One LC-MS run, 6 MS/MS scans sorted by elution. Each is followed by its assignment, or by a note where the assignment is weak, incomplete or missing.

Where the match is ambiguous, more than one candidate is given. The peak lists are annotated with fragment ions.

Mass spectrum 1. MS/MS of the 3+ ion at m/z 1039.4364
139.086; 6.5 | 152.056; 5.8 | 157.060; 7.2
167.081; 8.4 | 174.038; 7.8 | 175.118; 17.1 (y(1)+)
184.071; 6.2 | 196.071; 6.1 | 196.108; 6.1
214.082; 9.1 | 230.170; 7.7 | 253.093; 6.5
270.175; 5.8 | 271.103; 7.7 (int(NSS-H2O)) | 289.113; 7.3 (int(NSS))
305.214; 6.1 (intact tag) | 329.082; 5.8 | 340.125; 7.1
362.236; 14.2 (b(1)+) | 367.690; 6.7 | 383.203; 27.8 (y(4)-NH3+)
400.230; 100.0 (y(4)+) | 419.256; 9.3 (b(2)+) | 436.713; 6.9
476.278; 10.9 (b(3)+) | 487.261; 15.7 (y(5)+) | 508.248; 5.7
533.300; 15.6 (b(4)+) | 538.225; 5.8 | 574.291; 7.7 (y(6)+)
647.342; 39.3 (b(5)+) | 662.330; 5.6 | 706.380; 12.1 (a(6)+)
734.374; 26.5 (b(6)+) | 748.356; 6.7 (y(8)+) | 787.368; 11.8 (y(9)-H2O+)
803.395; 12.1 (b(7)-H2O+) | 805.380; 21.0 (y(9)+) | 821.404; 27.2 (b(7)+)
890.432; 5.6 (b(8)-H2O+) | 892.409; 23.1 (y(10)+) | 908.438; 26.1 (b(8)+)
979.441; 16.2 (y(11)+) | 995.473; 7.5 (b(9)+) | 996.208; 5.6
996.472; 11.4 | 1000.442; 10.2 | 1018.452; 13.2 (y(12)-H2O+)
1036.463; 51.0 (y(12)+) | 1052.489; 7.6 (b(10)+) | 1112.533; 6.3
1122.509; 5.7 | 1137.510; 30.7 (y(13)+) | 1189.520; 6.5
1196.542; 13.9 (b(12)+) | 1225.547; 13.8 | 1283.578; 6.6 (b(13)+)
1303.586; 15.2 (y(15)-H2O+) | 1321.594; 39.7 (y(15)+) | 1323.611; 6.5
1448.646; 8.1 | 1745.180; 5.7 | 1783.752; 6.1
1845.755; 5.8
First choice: (+304.21)-GGGGNSSSSGSGSGSGSGS(+79.97)PSTGSSGSSSSPGAR
P(correct): 0.70
Not ruled out: (+304.21)-GGGGNSSSSGSGSGS(+79.97)GSGSPSTGSSGSSSSPGAR (prob. 0.15); (+304.21)-GGGGNSSSSGSGSGSGS(+79.97)GSPSTGSSGSSSSPGAR (prob. 0.10)

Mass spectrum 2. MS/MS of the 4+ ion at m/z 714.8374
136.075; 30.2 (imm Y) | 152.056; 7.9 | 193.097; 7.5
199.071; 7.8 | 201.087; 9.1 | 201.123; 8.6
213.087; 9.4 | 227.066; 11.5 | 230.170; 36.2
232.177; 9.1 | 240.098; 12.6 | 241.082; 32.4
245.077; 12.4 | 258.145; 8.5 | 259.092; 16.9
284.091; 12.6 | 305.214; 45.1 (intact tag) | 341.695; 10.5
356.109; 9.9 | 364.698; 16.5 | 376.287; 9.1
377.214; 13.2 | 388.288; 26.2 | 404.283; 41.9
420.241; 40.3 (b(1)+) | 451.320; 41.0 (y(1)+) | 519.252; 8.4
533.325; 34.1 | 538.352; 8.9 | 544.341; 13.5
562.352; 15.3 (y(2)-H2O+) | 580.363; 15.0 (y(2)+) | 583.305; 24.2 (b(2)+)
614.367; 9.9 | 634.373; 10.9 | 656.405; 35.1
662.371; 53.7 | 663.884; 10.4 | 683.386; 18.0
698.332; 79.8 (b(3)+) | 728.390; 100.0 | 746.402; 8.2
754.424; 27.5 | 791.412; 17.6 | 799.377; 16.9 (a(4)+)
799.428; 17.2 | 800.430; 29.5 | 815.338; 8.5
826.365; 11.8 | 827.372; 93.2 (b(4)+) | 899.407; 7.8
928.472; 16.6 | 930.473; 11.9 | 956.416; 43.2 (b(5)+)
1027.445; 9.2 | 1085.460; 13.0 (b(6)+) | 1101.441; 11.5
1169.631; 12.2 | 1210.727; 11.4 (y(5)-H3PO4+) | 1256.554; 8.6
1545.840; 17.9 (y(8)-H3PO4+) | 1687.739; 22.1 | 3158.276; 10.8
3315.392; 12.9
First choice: (+304.21)-DYDEEEQGYDS(+79.97)EK(+304.21)EK(+304.21)
P(correct): 0.98

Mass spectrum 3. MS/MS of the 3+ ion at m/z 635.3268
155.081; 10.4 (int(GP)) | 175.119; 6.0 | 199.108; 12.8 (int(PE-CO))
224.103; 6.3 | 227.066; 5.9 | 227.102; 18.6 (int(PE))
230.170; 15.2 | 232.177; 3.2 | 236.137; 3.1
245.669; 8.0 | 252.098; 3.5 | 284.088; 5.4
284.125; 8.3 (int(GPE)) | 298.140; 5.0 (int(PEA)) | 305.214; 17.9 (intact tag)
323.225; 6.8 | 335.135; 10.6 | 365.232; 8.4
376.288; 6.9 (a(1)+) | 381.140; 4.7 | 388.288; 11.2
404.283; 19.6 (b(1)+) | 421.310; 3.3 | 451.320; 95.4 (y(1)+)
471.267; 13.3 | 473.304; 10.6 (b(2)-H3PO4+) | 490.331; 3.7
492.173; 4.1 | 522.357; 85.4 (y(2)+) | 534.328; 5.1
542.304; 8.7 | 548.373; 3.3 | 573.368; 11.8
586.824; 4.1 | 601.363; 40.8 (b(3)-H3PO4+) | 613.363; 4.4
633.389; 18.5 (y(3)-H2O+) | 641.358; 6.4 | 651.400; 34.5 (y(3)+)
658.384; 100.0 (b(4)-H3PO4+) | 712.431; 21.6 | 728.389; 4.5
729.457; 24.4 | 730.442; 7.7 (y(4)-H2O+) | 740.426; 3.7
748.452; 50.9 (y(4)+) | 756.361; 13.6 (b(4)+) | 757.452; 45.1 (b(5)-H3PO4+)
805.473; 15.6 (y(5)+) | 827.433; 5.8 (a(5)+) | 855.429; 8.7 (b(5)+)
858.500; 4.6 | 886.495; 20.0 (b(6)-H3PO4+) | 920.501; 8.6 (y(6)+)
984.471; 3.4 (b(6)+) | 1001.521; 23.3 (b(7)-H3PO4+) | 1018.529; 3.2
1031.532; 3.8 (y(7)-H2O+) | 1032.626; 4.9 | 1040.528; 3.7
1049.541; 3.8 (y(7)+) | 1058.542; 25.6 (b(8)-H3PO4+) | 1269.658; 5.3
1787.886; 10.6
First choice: (+304.21)-VS(+79.97)QGVEDGPEAK(+304.21)
P(correct): 0.99

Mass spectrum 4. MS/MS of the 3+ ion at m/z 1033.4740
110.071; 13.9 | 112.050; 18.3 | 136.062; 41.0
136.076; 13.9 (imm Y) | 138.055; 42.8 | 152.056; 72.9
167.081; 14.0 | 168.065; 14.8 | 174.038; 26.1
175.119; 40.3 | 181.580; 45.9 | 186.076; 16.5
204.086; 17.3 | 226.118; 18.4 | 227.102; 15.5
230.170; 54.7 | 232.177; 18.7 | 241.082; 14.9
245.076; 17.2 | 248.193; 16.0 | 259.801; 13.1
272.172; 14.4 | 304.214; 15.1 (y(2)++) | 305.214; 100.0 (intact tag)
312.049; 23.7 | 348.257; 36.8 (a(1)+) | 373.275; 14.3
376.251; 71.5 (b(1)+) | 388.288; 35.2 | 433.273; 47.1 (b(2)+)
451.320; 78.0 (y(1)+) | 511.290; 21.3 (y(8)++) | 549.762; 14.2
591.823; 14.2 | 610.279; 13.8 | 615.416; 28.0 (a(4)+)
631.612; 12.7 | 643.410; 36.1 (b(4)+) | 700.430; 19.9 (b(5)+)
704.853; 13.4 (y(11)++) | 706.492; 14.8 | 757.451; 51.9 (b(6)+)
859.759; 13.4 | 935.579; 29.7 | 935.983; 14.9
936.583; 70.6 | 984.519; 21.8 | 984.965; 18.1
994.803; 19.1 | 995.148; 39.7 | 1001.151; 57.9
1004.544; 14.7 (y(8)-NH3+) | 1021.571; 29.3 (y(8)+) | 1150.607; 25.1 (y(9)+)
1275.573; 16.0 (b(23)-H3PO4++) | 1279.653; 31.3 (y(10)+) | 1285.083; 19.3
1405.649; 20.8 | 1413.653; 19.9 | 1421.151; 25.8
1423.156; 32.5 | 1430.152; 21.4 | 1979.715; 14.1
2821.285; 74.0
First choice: (+304.21)-AGPLGGS(+79.97)SYEEEEEEEGGGGGERK(+304.21)
P(correct): 0.40
Not ruled out: (+304.21)-AGPLGGSS(+79.97)YEEEEEEEGGGGGERK(+304.21) (prob. 0.40); (+304.21)-AGPLGGSSY(+79.97)EEEEEEEGGGGGERK(+304.21) (prob. 0.10)

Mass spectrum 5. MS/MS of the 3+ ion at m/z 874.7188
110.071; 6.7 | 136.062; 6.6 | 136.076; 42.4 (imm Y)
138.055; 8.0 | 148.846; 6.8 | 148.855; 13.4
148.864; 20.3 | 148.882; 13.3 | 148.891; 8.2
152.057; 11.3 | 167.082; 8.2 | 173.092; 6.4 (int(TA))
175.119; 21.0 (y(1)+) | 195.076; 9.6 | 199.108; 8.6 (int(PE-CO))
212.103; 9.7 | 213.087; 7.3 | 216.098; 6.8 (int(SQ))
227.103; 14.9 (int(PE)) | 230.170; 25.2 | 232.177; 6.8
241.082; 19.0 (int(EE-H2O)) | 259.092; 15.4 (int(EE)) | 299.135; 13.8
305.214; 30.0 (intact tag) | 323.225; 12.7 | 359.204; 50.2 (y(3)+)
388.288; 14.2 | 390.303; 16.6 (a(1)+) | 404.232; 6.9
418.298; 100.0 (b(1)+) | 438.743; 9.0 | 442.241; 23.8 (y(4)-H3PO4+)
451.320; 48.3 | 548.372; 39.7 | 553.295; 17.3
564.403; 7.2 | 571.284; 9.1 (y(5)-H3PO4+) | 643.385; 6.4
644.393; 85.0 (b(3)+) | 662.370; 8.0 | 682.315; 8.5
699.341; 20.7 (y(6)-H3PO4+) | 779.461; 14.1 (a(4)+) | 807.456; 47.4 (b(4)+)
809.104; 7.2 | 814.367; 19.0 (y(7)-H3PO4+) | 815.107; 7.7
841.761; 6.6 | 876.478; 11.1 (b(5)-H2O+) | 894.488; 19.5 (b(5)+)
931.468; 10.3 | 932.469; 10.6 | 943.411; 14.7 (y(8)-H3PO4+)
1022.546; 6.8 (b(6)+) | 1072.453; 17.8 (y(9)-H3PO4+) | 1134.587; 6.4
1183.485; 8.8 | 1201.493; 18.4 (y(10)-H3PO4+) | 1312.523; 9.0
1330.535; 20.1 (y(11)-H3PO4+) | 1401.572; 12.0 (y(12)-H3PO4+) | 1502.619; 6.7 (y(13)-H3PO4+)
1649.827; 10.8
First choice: (+304.21)-LPEYSQTAEEEEDQET(+79.97)PSR
P(correct): 0.99

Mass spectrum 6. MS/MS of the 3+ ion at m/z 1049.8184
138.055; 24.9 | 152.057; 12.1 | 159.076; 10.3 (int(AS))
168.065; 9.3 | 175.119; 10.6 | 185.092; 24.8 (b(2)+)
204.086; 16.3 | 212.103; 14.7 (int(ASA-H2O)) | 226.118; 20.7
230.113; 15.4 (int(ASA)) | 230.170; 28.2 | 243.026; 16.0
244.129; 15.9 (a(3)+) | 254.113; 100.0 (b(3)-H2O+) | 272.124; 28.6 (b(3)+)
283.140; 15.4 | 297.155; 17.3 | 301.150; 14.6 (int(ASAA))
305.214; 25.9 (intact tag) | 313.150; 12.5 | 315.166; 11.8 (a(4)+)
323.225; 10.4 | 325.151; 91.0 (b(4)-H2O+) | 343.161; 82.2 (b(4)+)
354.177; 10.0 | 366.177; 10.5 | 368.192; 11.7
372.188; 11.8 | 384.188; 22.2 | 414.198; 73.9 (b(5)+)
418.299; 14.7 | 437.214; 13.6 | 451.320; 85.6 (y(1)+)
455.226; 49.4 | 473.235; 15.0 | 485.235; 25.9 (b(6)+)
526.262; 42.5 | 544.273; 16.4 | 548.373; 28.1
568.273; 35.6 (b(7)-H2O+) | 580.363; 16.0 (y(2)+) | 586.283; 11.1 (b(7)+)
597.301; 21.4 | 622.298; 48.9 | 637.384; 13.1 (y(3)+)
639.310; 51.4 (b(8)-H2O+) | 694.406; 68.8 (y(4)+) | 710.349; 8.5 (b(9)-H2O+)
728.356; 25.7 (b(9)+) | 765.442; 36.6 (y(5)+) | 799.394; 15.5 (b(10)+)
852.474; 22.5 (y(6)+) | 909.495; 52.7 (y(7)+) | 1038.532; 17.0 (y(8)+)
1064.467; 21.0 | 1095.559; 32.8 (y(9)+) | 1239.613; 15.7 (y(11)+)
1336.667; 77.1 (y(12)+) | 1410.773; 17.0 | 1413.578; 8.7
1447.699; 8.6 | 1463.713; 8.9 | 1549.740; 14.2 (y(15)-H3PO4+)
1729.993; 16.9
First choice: (+42.01)-AASAAATAAASAATAASAASGS(+79.97)PGSGEGSAGGEK(+304.21)
P(correct): 0.50
Not ruled out: (+42.01)-AASAAATAAAS(+79.97)AATAASAASGSPGSGEGSAGGEK(+304.21) (prob. 0.25); (+42.01)-AASAAATAAASAATAASAAS(+79.97)GSPGSGEGSAGGEK(+304.21) (prob. 0.05); (+42.01)-AASAAATAAASAAT(+79.97)AASAASGSPGSGEGSAGGEK(+304.21) (prob. 0.05)

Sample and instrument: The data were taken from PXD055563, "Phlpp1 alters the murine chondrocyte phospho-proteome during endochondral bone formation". Sample origin: Mus musculus. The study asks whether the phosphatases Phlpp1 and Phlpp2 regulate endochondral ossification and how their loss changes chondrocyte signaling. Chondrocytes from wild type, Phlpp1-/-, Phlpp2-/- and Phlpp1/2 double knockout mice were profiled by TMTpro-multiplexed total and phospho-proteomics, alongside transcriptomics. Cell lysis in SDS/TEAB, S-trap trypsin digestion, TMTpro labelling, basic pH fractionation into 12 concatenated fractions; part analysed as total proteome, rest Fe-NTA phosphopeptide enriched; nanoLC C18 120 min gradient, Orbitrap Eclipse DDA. Sample details: material: chondrocytes; extract: phosphopeptide enriched (Fe-NTA); fraction: 09. Digested with trypsin.